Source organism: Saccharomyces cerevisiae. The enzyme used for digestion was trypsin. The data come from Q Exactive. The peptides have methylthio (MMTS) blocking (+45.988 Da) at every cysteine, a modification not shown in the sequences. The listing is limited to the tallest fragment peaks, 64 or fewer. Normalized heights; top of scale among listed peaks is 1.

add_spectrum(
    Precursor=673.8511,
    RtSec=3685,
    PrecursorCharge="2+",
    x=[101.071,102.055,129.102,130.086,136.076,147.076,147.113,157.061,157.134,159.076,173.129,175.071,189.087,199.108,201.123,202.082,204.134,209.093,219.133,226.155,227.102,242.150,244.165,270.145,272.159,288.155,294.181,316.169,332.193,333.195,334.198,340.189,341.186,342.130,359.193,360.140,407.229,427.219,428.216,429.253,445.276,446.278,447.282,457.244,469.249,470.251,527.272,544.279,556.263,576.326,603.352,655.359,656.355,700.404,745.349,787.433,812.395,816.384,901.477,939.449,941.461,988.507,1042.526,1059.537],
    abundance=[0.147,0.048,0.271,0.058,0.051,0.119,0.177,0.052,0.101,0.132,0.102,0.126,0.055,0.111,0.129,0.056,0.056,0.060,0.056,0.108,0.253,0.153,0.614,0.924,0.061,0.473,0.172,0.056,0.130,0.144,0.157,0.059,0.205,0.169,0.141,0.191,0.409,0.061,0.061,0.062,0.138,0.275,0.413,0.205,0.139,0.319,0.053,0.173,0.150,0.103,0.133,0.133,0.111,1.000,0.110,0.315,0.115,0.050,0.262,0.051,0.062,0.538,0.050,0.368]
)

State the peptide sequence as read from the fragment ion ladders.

Precursor (2+) at m/z 673.8511: neutral mass 1345.688 Da.

Reading from the C-terminal end, the y series starts at water plus a proton (19.018):
y1 147.113: +128.095 = K
y2 244.165: +97.052 = P
y3 407.229: +163.064 = Y
y5 603.352: +196.123 = a gap consistent with P + V
y6 700.404: +97.052 = P
y7 787.433: +87.029 = S
y8 901.477: +114.044 = N
y9 988.507: +87.030 = S
y10 1059.537: +71.030 = A
From the final y ion to the full peptide (MH+): 287.16 = a gap consistent with M + R

The b-ion series, read from the N-terminus, with a start of 1.007 (one proton):
b2 175.071: +174.064 = a gap consistent with S + S
b3 288.155: +113.084 = L/I
b4 359.193: +71.038 = A

The steps fix (174.064 Da)LASNSP(196.123 Da)YPK, where a mass stands for residues that they leave open. Read L as L or I.

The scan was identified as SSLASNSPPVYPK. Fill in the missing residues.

174.064 Da is SS, whose residues add up to 174.064.
196.123 Da is PV, whose residues add up to 196.121.
Total: 1345.688 Da calculated, 1345.688 Da from the precursor.

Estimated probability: 99%
Peak annotations:
- 129.102: y1-H2O
- 130.086: y1-NH3
- 136.076: Y immonium
- 147.076: a2
- 147.113: y1
- 157.061: b2-H2O
- 159.076: int(AS)
- 173.129: int(SL-CO)
- 175.071: b2
- 201.123: int(SL)
- 202.082: int(SN)
- 226.155: y2-H2O
- 244.165: y2
- 270.145: b3-H2O
- 272.159: int(SLA)
- 288.155: b3
- 294.181: int(PPV)
- 341.186: b4-H2O
- 359.193: b4
- 407.229: y3
- 428.216: b5-H2O
- 457.244: int(PPVY)
- 603.352: y5
- 700.404: y6
- 787.433: y7
- 901.477: y8
- 988.507: y9
- 1042.526: y10-NH3
- 1059.537: y10